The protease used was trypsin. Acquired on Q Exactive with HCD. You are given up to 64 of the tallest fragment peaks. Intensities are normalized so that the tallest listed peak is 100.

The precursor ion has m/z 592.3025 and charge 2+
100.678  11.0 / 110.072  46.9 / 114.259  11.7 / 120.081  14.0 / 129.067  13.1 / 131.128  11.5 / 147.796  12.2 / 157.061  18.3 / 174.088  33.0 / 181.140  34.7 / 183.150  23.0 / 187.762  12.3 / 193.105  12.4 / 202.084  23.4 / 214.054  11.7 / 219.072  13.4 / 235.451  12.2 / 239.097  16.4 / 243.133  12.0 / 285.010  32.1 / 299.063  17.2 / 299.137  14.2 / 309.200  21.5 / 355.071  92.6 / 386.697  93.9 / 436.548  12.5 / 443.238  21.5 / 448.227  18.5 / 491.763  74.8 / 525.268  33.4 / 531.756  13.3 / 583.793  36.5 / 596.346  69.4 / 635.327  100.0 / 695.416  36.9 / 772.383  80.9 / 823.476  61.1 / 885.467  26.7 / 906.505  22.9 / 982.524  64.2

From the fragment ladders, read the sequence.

Charge 2+ and m/z 592.3025 put the neutral mass of the precursor at 1182.590 Da.

Stepping through the y ions from the C-terminus, beginning from water plus a proton (19.018):
y1 181.140: +162.122 = R(+6.02)
y2 309.200: +128.060 = Q
y4 635.327: +326.127 = possibly Y + Y
y5 772.383: +137.056 = H
y6 885.467: +113.084 = L/I
y7 982.524: +97.057 = P
Gap between the last y ion and the whole peptide (MH+): 201.07 = a gap, perhaps N + S

b fragments, read from the N-terminus, starting with one proton (1.007):
b2 202.084: +201.077 = a gap, perhaps N + S
b3 299.137: +97.053 = P

That gives {201.077}PLH{326.127}QR[+6.0201]; these steps do not settle the rest. L stands for leucine or isoleucine, which have the same mass.

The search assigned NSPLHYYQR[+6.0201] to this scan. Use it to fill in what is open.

Gap 201.077 -> NS (201.075)
Gap 326.127 -> YY (326.127)
Calculated mass 1182.588 Da; observed 1182.590 Da.

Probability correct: 99%
Fragment assignments: y4 635.327, y5^2+ 386.697, y5 772.383, y7^2+ 491.763, y7 982.524, immonium H 110.072, p-NH3^2+ 583.793, y1 181.140, a2 174.088, y6 885.467, b2 202.084, y6^2+ 443.238, y2 309.200, b3 299.137